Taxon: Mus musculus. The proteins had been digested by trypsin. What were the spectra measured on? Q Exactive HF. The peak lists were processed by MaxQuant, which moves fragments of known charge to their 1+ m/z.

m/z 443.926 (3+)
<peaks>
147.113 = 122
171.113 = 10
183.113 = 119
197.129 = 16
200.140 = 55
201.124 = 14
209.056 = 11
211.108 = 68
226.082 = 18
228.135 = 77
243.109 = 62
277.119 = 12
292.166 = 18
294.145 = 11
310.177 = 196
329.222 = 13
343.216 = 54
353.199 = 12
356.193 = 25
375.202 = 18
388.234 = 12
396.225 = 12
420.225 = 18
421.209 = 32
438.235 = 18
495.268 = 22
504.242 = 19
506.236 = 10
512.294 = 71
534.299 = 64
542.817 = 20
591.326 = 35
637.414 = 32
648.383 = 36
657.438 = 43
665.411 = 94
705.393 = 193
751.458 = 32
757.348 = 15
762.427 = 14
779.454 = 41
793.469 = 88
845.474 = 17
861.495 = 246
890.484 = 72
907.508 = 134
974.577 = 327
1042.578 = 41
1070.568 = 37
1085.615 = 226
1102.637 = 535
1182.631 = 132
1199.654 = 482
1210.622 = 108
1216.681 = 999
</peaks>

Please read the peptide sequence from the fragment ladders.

The precursor appears at m/z 443.926 with charge 3+; its neutral mass is 1328.756 Da.

Starting from water plus a proton (19.018), the y series reads from the C-terminus:
y1 147.113: +128.095 = K
y2 310.177: +163.064 = Y
y3 438.235: +128.058 = Q
y ion 705.393: +267.158 = a gap that this step does not resolve
y ion 861.495: +156.102 = R
y ion 974.577: +113.082 = L/I
y ion 1102.637: +128.060 = Q
y ion 1216.681: +114.044 = N
Whole peptide (MH+) minus the last y ion: 113.08 = L/I

Reading the b ions from the N-terminus, with a proton (1.007) as the start:
b2 228.135: +227.128 = a gap, perhaps A + R, or L/I + N, or Q + V
b3 356.193: +128.058 = Q
b ion 779.454: +423.261 = a gap that this step does not resolve

Across the two ladders, b 779.454 to the complement of y 705.393: 154.08 = a gap, perhaps G + P
Across the two ladders, b 779.454 to the complement of y 438.235: 113.08 = L/I

These steps get as far as LNQLR(154.08 Da)LQYK, leaving the gaps open. L is written for L/I.

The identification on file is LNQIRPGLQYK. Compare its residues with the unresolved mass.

154.08 Da is PG, whose residues add up to 154.074.
Total: 1328.756 Da calculated, 1328.756 Da from the precursor.

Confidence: 99%
Fragment matches: y1 = 147.113, y2 = 310.177, y3 = 438.235, y6 = 705.393, y6++ = 353.199, y7 = 861.495, y8 = 974.577, y9 = 1102.637, y10 = 1216.681, b2 = 228.135, b3 = 356.193, b7 = 779.454, y2-H2O = 292.166, y3-H2O = 420.225, y3-NH3 = 421.209, y9-NH3 = 1085.615, y10-NH3 = 1199.654, b2-NH3 = 211.108, b7-NH3 = 762.427, a2 = 200.140, a7 = 751.458, internal GL = 171.113, internal NQ = 243.109, internal PGLQ = 396.225, internal NQIR = 512.294